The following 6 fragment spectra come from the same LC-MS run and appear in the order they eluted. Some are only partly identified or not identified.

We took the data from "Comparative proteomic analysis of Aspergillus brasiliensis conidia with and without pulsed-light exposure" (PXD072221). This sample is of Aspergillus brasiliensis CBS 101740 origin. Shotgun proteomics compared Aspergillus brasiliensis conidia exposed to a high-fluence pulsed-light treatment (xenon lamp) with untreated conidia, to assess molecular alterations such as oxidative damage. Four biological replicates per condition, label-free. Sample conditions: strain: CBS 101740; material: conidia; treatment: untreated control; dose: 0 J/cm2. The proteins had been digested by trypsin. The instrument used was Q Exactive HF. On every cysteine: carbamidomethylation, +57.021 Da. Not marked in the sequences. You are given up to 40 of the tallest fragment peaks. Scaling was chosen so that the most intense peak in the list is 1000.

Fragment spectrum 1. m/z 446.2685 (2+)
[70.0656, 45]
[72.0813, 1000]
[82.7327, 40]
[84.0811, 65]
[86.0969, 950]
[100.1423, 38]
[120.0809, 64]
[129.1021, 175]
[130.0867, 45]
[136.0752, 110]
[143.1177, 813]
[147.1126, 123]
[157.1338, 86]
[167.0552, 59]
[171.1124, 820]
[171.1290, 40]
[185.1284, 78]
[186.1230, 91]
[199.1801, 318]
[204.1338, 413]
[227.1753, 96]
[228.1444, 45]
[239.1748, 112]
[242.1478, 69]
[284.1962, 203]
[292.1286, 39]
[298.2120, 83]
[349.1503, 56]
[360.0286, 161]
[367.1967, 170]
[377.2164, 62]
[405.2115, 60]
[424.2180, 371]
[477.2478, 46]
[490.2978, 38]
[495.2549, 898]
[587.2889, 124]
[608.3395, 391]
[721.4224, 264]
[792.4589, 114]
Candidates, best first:
#1 VALIAGYGK: 99%
PTMs: none | Bonds covered: 8 of 8 | Precursor neutral mass: 890.522 Da
Fragment assignments:
m/z 147.1126: y1
m/z 204.1338: y2
m/z 367.1967: y3
m/z 424.2180: y4
m/z 495.2549: y5
m/z 608.3395: y6
m/z 721.4224: y7
m/z 792.4589: y8
m/z 171.1124: b2
m/z 284.1962: b3
m/z 129.1021: y1-H2O
m/z 130.0867: y1-NH3
m/z 186.1230: y2-H2O
m/z 143.1177: a2
m/z 157.1338: AL-CO internal
m/z 185.1284: AL internal
m/z 199.1801: LI-CO internal
m/z 227.1753: LI internal
m/z 242.1478: IAG internal
m/z 292.1286: AGY internal
m/z 298.2120: ALI internal
m/z 349.1503: AGYG internal
m/z 405.2115: IAGY internal
m/z 72.0813: imm(V)
m/z 84.0811: imm(K-NH3)
m/z 86.0969: imm(L/I)
m/z 136.0752: imm(Y)

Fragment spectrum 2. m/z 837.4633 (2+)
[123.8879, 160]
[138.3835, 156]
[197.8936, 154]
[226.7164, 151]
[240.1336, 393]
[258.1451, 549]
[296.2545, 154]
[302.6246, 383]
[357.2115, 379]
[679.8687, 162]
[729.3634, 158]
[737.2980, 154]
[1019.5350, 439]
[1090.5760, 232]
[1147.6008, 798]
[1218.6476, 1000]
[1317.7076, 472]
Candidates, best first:
#1 VSAVVAGAGTGGTITGISR: 90%
PTMs: none | Bonds covered: 6 of 18 | Precursor neutral mass: 1672.912 Da
Fragment assignments:
m/z 1019.5350: y11
m/z 1090.5760: y12
m/z 1147.6008: y13
m/z 1218.6476: y14
m/z 1317.7076: y15
m/z 258.1451: b3
m/z 357.2115: b4
m/z 240.1336: b3-H2O

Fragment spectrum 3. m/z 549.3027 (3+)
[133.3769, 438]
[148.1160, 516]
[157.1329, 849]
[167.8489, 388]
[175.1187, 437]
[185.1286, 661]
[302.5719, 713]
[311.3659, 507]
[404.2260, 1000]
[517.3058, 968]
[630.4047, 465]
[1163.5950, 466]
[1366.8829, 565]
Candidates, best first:
#1 AIVAQFDAAELITQR: 90%
PTMs: none | Bonds covered: 6 of 14 | Precursor neutral mass: 1644.886 Da
Fragment assignments:
m/z 175.1187: y1
m/z 404.2260: y3
m/z 517.3058: y4
m/z 630.4047: y5
m/z 1163.5950: y10
m/z 185.1286: b2
m/z 157.1329: a2

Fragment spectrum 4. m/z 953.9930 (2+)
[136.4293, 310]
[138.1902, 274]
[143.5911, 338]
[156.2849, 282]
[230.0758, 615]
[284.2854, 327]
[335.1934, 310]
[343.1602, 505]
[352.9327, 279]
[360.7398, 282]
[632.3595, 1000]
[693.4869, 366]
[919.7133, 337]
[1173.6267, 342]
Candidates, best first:
#1 NDLLDYAAQTGIPVTSTK: 90%
PTMs: none | Bonds covered: 5 of 17 | Precursor neutral mass: 1905.971 Da
Fragment assignments:
m/z 335.1934: y3
m/z 632.3595: y6
m/z 1173.6267: y12
m/z 230.0758: b2
m/z 343.1602: b3

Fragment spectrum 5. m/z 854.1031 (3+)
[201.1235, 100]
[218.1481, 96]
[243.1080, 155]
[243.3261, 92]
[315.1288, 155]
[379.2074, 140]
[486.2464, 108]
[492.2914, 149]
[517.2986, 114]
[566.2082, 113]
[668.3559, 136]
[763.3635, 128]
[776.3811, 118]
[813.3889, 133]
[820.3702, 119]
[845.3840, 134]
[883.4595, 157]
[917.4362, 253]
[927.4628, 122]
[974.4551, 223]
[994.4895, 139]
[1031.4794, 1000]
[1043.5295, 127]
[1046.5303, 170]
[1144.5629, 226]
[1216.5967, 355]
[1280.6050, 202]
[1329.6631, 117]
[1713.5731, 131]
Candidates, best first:
#1 LGSEVTVVEFLNQIGGPGMDADIAK: 90%
PTMs: none | Bonds covered: 7 of 24 | Precursor neutral mass: 2559.287 Da
Fragment assignments:
m/z 218.1481: y2
m/z 517.2986: y5
m/z 763.3635: y7
m/z 917.4362: y9
m/z 974.4551: y10
m/z 1031.4794: y11
m/z 1144.5629: y12
m/z 201.1235: y2-NH3
m/z 668.3559: b7-H2O
m/z 1043.5295: b10-H2O
m/z 243.1080: NQ internal
Another precursor seems to contribute: QDALSM[Oxidation]YYDIIFGR, 2+, precursor 854.40. Ions: b3 315.1288, y3 379.2074, y4 492.2914, y7 883.4595, y8 1046.5303

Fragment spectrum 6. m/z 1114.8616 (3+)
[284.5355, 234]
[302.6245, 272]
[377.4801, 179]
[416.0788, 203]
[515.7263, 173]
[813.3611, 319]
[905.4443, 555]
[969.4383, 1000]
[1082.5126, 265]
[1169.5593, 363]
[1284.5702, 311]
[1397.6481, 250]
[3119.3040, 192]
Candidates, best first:
#1 EKMDLIDLDEDTIDAEVLDSLGVTM[Oxidation]ENFR: 60%
Precursor neutral mass: 3341.563 Da
Fragment assignments:
m/z 813.3611: y6
m/z 969.4383: y8
m/z 1082.5126: y9
m/z 1169.5593: y10
m/z 1284.5702: y11
m/z 1397.6481: y12